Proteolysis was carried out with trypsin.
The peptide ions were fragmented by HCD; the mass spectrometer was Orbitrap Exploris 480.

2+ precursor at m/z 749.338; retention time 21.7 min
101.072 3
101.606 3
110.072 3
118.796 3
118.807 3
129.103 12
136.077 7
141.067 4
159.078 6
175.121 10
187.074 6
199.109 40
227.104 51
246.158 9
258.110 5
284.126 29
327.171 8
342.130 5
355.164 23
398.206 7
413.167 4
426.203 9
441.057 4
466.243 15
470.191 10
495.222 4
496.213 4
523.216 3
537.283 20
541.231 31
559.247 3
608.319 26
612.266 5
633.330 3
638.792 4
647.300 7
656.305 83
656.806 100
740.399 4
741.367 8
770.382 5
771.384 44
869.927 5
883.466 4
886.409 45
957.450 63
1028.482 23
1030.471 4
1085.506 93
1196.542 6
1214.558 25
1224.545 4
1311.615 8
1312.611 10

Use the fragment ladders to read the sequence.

The precursor, m/z 749.338 with charge state 2+, has neutral mass 1496.661 Da.

y ladder as read from the C-terminus, with water plus a proton (19.018) as the base:
y1 175.121: +156.103 = R
y2 246.158: +71.037 = A
y4 466.243: +220.085 = a gap that may be G + Y (this step gives no order)
y5 537.283: +71.040 = A
y6 608.319: +71.036 = A
y7 771.384: +163.065 = Y
y8 886.409: +115.025 = D
y9 957.450: +71.041 = A
y10 1028.482: +71.032 = A
y11 1085.506: +57.024 = G
y12 1214.558: +129.052 = E
y13 1311.615: +97.057 = P
Whole peptide (MH+) minus the last y ion: 186.05 = a gap that may be A + D, or E + G (this step gives no order)

Starting from a proton (1.007), the b series reads from the N-terminus:
b 187.074: +186.067 = a gap that may be W, or A + D, or E + G (this step gives no order)
b 284.126: +97.052 = P
b 413.167: +129.041 = E
b 470.191: +57.024 = G
b 541.231: +71.040 = A
b 612.266: +71.035 = A

The steps fix [186.067 Da]PEGAADYAA[220.085 Da]AR, where a mass stands for residues that they leave open.

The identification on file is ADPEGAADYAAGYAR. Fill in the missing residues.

Gap 186.067 -> AD (186.064)
Gap 220.085 -> GY (220.085)
The whole peptide comes to 1496.653 Da, against 1496.661 measured.

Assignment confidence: 99%
Peaks accounted for:
  136.077 Y immonium
  159.078 a2
  175.121 y1
  187.074 b2
  199.109 internal-PE-CO
  227.104 internal-PE
  246.158 y2
  258.110 internal-EGA
  284.126 b3
  342.130 internal-DPE
  355.164 internal-PEGA
  413.167 b4
  426.203 internal-PEGAA
  466.243 y4
  470.191 b5
  523.216 b6-H2O
  537.283 y5
  541.231 b6
  608.319 y6
  612.266 b7
  647.300 y13-H2O 2+
  656.305 y13 2+
  656.806 y13 2+ M+1
  771.384 y7
  886.409 y8
  957.450 y9
  1028.482 y10
  1085.506 y11
  1196.542 y12-H2O
  1214.558 y12
  1311.615 y13
  1312.611 y13 M+1